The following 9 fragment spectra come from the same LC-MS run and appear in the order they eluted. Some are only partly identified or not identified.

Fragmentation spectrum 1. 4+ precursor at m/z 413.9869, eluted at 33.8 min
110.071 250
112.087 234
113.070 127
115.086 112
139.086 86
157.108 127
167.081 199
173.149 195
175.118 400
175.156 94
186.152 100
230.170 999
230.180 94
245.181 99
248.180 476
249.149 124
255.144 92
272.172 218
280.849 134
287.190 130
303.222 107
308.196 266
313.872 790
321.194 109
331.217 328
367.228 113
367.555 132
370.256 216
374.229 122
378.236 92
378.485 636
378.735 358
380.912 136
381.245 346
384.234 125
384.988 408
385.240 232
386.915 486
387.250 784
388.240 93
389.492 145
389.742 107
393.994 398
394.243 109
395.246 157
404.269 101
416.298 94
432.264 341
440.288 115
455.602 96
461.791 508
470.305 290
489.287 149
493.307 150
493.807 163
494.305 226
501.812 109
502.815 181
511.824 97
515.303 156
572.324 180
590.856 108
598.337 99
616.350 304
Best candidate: [TMT6plex]-TTTT[Phospho]PGRK[TMT6plex]PR (good); [TMT6plex]-TTT[Phospho]TPGRK[TMT6plex]PR (speculative)
Intensity explained: 37%; Bond coverage: 5 of 9; Residues whose order the peaks leave open: T3-T4, P5-K8
Annotation under the best match: {"imm. R-NH3": 112.087, "y1-H2O": 157.108, "y1": 175.118, "whole tag": 230.170, "y2-NH3": 255.144, "y2": 272.172, "a1": 303.222, "y6 3+": 313.872, "b1": 331.217, "parent-H3PO4 4+": 389.492, "parent-H3PO4 4+ isotope": 389.742, "a2": 404.269, "b2": 432.264, "y6-NH3 2+": 461.791, "y6 2+": 470.305, "y7-H3PO4 2+": 511.824, "b3-H2O": 515.303, "b4-H3PO4": 616.350}

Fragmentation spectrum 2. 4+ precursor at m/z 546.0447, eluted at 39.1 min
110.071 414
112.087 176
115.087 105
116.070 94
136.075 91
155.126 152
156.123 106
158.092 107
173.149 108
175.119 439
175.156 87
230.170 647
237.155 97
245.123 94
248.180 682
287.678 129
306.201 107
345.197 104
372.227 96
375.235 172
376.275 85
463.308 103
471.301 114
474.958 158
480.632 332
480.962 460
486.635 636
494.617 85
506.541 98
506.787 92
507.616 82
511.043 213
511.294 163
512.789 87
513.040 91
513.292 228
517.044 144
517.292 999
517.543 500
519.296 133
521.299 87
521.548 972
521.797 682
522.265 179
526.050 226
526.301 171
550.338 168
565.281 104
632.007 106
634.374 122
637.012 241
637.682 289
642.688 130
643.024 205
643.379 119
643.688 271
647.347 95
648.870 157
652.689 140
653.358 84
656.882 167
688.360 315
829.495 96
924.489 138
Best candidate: [TMT6plex]-SRES[Phospho]NK[TMT6plex]PRPSELSR (fair); [TMT6plex]-S[Phospho]RESNK[TMT6plex]PRPSELSR (speculative)
Annotation under the best match: {"imm. R-NH3": 112.087, "y1-NH3": 158.092, "y1": 175.119, "whole tag": 230.170, "b2 2+": 237.155, "y2-NH3": 245.123, "y3": 375.235, "parent-H3PO4 4+": 521.548, "parent-H3PO4 4+ isotope": 521.797, "y6": 688.360, "y8-NH3": 924.489}

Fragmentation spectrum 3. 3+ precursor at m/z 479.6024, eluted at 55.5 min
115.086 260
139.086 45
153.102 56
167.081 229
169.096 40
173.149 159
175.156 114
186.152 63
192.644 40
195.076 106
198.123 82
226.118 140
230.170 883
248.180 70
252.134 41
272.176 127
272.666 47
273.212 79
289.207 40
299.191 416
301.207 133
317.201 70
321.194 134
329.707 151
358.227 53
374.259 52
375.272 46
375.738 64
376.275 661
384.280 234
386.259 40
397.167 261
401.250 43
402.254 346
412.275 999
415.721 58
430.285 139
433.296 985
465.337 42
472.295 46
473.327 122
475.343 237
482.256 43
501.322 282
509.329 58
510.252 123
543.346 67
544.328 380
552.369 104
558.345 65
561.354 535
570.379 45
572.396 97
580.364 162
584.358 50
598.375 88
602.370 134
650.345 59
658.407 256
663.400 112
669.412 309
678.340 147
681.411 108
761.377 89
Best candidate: [TMT6plex]-S[Phospho]LPATPQGK[TMT6plex] (firm)
Intensity explained: 57%; Bond coverage: 7 of 8; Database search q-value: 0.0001; Residues whose order the peaks leave open: P3-A4
Annotation: {"int. PA": 169.096, "int. PQ-CO": 198.123, "int. PQ": 226.118, "whole tag": 230.170, "y3-NH3 2+": 272.666, "y4-NH3 2+": 321.194, "y4 2+": 329.707, "y1": 376.275, "b1": 397.167, "b2-H3PO4": 412.275, "y2": 433.296, "a2": 482.256, "b3-H3PO4": 509.329, "b2": 510.252, "y3-H2O": 543.346, "y3-NH3": 544.328, "y3": 561.354, "b4-H3PO4": 580.364, "a4": 650.345, "y4": 658.407, "b4": 678.340, "b5-H3PO4": 681.411, "b5-H2O": 761.377}

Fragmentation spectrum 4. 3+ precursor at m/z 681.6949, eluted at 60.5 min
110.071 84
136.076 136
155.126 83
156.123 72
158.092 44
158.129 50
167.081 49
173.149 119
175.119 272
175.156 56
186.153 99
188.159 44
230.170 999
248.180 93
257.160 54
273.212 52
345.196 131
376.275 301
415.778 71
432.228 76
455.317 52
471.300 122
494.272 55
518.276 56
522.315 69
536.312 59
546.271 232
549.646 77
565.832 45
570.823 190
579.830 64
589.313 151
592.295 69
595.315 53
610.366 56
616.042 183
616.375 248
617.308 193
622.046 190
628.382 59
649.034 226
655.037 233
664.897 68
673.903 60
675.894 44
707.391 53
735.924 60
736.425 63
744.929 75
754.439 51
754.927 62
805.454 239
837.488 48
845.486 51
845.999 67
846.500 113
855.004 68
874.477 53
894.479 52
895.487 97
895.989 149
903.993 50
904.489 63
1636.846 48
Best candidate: [TMT6plex]-DSNAPK[TMT6plex]S[Phospho]PLTGYVR (firm)
Intensity explained: 51%; Bond coverage: 9 of 13; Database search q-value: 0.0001; Residues whose order the peaks leave open: P5-K6, P8-L9, G11-V13
Annotation: {"imm. Y": 136.076, "y1-NH3": 158.092, "y1": 175.119, "whole tag": 230.170, "y2-NH3": 257.160, "b1": 345.196, "b2": 432.228, "y4": 494.272, "a3": 518.276, "b6 2+": 536.312, "b3": 546.271, "b7-H3PO4 2+": 570.823, "a4": 589.313, "y5": 595.315, "y9-H3PO4 2+": 616.375, "b4": 617.308, "parent-H3PO4 3+": 649.034, "y10-H3PO4 2+": 664.897, "b9-H3PO4 2+": 675.894, "b11-H3PO4 2+": 754.927, "y7": 805.454, "y8-H3PO4": 874.477}

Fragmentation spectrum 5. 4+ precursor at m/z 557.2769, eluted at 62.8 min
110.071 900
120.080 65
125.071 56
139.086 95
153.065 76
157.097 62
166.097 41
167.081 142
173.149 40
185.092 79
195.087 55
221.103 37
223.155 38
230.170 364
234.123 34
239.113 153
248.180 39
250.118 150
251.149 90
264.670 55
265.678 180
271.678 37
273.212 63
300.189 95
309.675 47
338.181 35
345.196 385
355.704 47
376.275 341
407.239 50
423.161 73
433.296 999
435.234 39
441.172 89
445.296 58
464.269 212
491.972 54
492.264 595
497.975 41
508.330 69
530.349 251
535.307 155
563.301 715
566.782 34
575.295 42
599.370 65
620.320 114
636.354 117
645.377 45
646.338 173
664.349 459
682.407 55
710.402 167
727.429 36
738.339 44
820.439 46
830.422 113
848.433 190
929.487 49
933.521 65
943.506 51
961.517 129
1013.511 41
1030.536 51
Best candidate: [TMT6plex]-DFATPSLHTSDQS[Phospho]PGK[TMT6plex] (firm)
Intensity explained: 81%; Bond coverage: 9 of 15; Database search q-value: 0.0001; Residues whose order the peaks leave open: P5-S6, H8-S13
Annotation: {"imm. H": 110.071, "imm. F": 120.080, "int. PS-CO": 157.097, "int. PS-H2O": 167.081, "int. PS": 185.092, "int. HT-H2O": 221.103, "int. LH-CO": 223.155, "whole tag": 230.170, "int. HT": 239.113, "int. LH": 251.149, "y3 2+": 265.678, "y4-H3PO4 2+": 300.189, "int. SLH": 338.181, "b1": 345.196, "y1": 376.275, "y2": 433.296, "int. PSLH": 435.234, "int. HTSD": 441.172, "a2": 464.269, "b2": 492.264, "y3": 530.349, "a3": 535.307, "b3": 563.301, "y4-H3PO4": 599.370, "a4": 636.354, "b4-H2O": 646.338, "b4": 664.349, "y5-H3PO4": 727.429, "a6": 820.439, "b6-H2O": 830.422, "b6": 848.433, "y7-H3PO4": 929.487, "a7": 933.521, "b7-H2O": 943.506, "b7": 961.517, "y8-H3PO4": 1030.536}

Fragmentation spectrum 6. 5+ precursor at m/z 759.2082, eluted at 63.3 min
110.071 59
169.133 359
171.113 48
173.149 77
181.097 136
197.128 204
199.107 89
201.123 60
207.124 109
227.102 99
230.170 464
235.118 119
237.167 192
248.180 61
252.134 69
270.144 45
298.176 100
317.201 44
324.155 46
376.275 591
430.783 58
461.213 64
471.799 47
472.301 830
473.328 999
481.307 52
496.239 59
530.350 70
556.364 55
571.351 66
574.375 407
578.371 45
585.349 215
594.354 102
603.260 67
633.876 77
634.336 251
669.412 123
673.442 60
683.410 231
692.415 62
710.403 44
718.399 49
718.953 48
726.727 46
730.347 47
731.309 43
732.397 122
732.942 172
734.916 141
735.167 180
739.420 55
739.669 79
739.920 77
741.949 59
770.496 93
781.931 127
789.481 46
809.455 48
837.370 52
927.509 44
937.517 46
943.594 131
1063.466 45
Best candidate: [TMT6plex]-SSVK[TMT6plex]T[Phospho]PEPVVPTAPEPHPTTSTDQPVTPK[TMT6plex] (good)
Intensity explained: 79%; Bond coverage: 10 of 28; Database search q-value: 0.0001; Residues whose order the peaks leave open: S2-K4, T5-E7, P8-V9, P11-Q24
Annotation: {"imm. H": 110.071, "int. PV-CO": 169.133, "int. PT-CO": 171.113, "int. PT-H2O": 181.097, "int. PV": 197.128, "int. PT": 199.107, "int. VT": 201.123, "int. PH-CO": 207.124, "int. PE": 227.102, "whole tag": 230.170, "int. PH": 235.118, "y2 2+": 237.167, "int. PTA-H2O": 252.134, "int. PTA": 270.144, "int. VPT": 298.176, "b1": 317.201, "int. PEP": 324.155, "y1": 376.275, "b4 2+": 430.783, "int. PEPH": 461.213, "b5-H3PO4 2+": 472.301, "y2": 473.328, "int. PTAPE": 496.239, "y3-H2O": 556.364, "y3": 574.375, "b7-H3PO4 2+": 585.349, "int. PTTSTD": 603.260, "b8-H3PO4 2+": 633.876, "b7 2+": 634.336, "y4": 673.442, "b9-H3PO4 2+": 683.410, "b9 2+": 732.397, "b10-H3PO4 2+": 732.942, "y5": 770.496, "b10 2+": 781.931, "b5-H3PO4": 943.594}

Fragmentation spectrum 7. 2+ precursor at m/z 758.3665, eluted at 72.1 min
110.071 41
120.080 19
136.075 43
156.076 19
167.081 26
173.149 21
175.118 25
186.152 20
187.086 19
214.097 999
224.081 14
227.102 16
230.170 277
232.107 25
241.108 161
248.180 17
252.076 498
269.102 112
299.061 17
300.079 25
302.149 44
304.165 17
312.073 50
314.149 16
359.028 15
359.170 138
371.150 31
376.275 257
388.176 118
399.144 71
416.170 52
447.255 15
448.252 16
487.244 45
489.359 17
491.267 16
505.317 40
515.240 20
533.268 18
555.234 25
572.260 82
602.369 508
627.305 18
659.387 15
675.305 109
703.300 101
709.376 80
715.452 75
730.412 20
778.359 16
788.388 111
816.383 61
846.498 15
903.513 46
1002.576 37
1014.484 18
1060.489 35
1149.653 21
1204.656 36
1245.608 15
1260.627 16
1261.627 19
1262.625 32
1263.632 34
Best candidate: [TMT6plex]-VY[Phospho]MRNS[Phospho]K[TMT6plex] (good)
Intensity explained: 21%; Bond coverage: 3 of 6; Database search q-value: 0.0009; Residues whose order the peaks leave open: V1-Y2, R4-S6
Annotation: {"imm. Y": 136.075, "whole tag": 230.170, "y1": 376.275, "b2": 572.260, "a3": 675.305, "b3": 703.300, "parent-H3PO4 2+": 709.376, "y4-H3PO4": 715.452, "y5-H3PO4": 846.498}

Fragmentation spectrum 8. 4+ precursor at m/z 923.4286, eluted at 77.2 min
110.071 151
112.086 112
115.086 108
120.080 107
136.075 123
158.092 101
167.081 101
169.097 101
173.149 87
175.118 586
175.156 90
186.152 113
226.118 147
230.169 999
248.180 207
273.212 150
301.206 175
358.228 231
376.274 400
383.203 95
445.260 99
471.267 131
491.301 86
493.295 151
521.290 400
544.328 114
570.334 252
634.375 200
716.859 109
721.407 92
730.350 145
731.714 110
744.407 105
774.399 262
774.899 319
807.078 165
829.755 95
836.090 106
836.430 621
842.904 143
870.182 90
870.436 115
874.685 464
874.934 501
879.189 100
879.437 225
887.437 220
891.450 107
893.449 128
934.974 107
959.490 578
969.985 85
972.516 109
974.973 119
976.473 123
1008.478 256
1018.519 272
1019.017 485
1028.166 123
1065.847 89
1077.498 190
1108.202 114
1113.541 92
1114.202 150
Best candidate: [TMT6plex]-AGYLSDGDS[Phospho]PERPAGPPS[Phospho]PTSFRPYEVGPAAR (good)
Intensity explained: 60%; Bond coverage: 13 of 31; Residues whose order the peaks leave open: S9-S18, P19-R23, P24-E26, G28-A31
Annotation: {"imm. R-NH3": 112.086, "imm. F": 120.080, "imm. Y": 136.075, "y1-NH3": 158.092, "int. PA": 169.097, "y1": 175.118, "int. PAG": 226.118, "whole tag": 230.169, "a1": 273.212, "b1": 301.206, "b2": 358.228, "int. PER": 383.203, "y5": 471.267, "a3": 493.295, "b3": 521.290, "y6": 570.334, "b4": 634.375, "b5": 721.407, "b12-H3PO4 2+": 730.350, "y14 2+": 774.399, "y14 2+ isotope": 774.899, "b6": 836.430, "b15-H3PO4 2+": 842.904, "b7": 893.449, "y9": 959.490, "y19-H3PO4 2+": 969.985, "b8": 1008.478, "y20-H3PO4 2+": 1018.519, "y20-H3PO4 2+ isotope": 1019.017, "b9-H3PO4": 1077.498}

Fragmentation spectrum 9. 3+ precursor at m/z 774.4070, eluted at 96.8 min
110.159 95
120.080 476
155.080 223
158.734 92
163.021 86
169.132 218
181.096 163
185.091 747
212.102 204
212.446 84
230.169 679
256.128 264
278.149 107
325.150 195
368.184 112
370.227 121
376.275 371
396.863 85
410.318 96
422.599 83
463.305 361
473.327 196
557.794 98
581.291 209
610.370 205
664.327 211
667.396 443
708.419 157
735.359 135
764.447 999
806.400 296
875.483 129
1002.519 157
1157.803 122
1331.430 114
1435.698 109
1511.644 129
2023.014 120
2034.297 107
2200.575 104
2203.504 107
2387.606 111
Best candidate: [Acetyl]-AAASVT[Phospho]PPGSLELLQPGFSK[TMT6plex] (tentative); [Acetyl]-AAAS[Phospho]VTPPGSLELLQPGFSK[TMT6plex] (speculative); [Acetyl]-AAASVTPPGS[Phospho]LELLQPGFSK[TMT6plex] (speculative)
Annotation under the best match: {"imm. F": 120.080, "int. PG": 155.080, "b2": 185.091, "whole tag": 230.169, "b3": 256.128, "b4-H2O": 325.150, "y1": 376.275, "y2": 463.305, "int. PPGSLE": 581.291, "y3": 610.370, "y4": 667.396, "y5": 764.447, "y6-NH3": 875.483}

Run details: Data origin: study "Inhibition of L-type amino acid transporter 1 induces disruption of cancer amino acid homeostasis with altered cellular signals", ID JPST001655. The sample analysed here came from Homo sapiens. Digestion protease: trypsin. Instrument for these spectra: Q Exactive.